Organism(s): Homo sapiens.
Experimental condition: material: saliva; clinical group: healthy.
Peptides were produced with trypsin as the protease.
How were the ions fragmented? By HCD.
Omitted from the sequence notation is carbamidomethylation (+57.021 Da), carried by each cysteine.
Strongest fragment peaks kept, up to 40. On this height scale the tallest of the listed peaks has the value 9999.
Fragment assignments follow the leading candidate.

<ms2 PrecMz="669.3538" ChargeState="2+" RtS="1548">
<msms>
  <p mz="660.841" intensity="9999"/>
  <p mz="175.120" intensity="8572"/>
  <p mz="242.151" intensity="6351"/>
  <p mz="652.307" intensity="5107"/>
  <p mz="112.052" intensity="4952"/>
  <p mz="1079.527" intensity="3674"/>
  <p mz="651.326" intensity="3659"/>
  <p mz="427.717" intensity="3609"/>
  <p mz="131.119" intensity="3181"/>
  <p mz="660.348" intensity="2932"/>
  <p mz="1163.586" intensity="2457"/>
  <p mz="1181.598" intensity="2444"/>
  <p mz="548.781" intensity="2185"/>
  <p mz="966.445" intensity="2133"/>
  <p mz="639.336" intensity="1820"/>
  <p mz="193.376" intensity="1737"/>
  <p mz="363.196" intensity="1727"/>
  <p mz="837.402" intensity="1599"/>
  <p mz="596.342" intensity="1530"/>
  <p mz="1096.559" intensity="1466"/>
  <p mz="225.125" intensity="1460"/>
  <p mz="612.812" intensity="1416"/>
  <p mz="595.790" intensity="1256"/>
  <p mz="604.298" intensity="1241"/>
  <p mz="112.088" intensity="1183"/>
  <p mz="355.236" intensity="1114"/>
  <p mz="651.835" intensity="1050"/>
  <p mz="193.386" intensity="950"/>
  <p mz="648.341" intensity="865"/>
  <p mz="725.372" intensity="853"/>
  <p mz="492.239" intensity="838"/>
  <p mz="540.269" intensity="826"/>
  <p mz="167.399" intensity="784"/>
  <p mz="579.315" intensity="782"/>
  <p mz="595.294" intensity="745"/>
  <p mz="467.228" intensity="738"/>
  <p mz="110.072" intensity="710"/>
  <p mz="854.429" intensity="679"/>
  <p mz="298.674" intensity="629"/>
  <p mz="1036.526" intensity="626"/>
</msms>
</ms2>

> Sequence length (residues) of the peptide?
10 residues in total.

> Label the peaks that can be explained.
110.072 imm(H), 112.088 imm(R-NH3), 175.120 y1, 225.125 b2-NH3, 242.151 b2, 355.236 b3, 363.196 y5(2+), 427.717 y6(2+), 492.239 y7(2+), 540.269 y8-NH3(2+), 548.781 y8(2+), 579.315 y4-NH3, 596.342 y4, 604.298 y9-NH3(2+), 612.812 y9(2+), 660.348 precursor-H2O(2+), 660.841 precursor-NH3(2+), 837.402 y6-NH3, 854.429 y6, 966.445 y7-NH3, 1079.527 y8-NH3, 1096.559 y8, 1163.586 b9

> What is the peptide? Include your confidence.
#1 LQLEEEQHRR | 0.99

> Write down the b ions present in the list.
b2, b3 and b9.

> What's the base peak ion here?
The ion observed at m/z 660.841 is precursor-NH3(2+). It represents the whole peptide after loss of ammonia.

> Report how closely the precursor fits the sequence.
The m/z should be 669.3497 in theory, so the error is +6.2 ppm.